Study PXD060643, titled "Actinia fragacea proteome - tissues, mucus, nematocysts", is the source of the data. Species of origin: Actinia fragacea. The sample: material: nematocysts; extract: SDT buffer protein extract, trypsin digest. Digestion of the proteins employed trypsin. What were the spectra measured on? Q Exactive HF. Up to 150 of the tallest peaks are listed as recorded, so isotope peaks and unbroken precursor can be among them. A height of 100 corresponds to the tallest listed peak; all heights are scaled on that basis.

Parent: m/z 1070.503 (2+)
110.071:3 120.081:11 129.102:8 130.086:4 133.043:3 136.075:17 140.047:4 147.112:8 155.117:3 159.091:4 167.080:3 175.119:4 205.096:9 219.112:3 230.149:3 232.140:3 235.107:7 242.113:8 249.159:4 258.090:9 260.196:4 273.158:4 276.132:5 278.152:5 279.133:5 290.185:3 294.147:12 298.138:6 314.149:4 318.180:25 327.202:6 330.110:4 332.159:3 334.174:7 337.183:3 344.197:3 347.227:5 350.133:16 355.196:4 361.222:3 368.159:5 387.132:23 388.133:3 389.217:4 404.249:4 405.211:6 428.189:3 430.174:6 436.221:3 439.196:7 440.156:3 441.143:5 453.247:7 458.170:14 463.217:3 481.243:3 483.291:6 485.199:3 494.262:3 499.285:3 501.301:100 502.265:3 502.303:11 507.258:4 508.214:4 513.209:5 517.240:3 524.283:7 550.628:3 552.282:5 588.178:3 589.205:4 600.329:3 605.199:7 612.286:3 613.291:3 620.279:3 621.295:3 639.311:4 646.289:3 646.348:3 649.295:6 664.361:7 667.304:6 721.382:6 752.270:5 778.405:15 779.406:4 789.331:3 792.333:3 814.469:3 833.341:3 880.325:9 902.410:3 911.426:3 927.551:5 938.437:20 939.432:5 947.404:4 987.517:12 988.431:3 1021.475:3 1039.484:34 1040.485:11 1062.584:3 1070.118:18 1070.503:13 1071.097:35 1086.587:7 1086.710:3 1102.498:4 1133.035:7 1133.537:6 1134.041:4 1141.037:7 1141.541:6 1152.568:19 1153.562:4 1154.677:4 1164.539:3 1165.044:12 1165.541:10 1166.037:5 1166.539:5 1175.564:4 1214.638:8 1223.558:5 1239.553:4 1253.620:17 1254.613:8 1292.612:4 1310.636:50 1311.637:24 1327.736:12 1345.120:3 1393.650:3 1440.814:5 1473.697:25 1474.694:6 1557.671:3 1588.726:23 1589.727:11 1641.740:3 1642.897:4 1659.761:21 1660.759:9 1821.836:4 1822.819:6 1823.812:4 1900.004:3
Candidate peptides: {"FGIYADYGTLTC[Carbamidomethyl]GGYPGSIK": 0.99}
PTMs: carbamidomethylation on C12 | Backbone bonds with an ion: 18 of 19 | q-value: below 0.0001 | Protein match: Alpha-galactosidase (LOC116299921, A0A6P8I8V6)
Explained peaks:
m/z 147.112: y1
m/z 260.196: y2
m/z 347.227: y3
m/z 404.249: y4
m/z 501.301: y5
m/z 664.361: y6
m/z 721.382: y7
m/z 778.405: y8
m/z 938.437: y9
m/z 1039.484: y10
m/z 1152.568: y11
m/z 1253.620: y12
m/z 1310.636: y13
m/z 1473.697: y14
m/z 1588.726: y15
m/z 1659.761: y16
m/z 1822.819: y17
m/z 205.096: b2
m/z 318.180: b3
m/z 481.243: b4
m/z 552.282: b5
m/z 667.304: b6
m/z 988.431: b9
m/z 129.102: y1-H2O
m/z 130.086: y1-NH3
m/z 483.291: y5-H2O
m/z 646.348: y6-H2O
m/z 1021.475: y10-H2O
m/z 1641.740: y16-H2O
m/z 649.295: b6-H2O
m/z 290.185: a3
m/z 453.247: a4
m/z 524.283: a5
m/z 639.311: a6
m/z 1070.503: prec++
m/z 235.107: internal YA
m/z 242.113: internal PGS
m/z 334.174: internal GIY
m/z 350.133: internal YAD
m/z 355.196: internal PGSI
m/z 405.211: internal GIYA
m/z 463.217: internal IYAD
m/z 120.081: F immonium
m/z 133.043: C(cam) immonium
m/z 136.075: Y immonium
m/z 502.303: y5 isotope
m/z 779.406: y8 isotope
m/z 939.432: y9 isotope
m/z 1040.485: y10 isotope
m/z 1153.562: y11 isotope
m/z 1254.613: y12 isotope
m/z 1311.637: y13 isotope
m/z 1474.694: y14 isotope
m/z 1589.727: y15 isotope
m/z 1660.759: y16 isotope
m/z 1823.812: y17 isotope
Likely also present: KIAADTTLLQVTANLEQVGR (2+), giving y1 175.119, y2 232.140, b5 499.285, b6 600.329, b8 814.469, b9 927.551, y9 987.517, y10 1086.587, b11 1154.677, y11 1214.638, y12 1327.736, y13 1440.814, y15 1642.897, y18 1900.004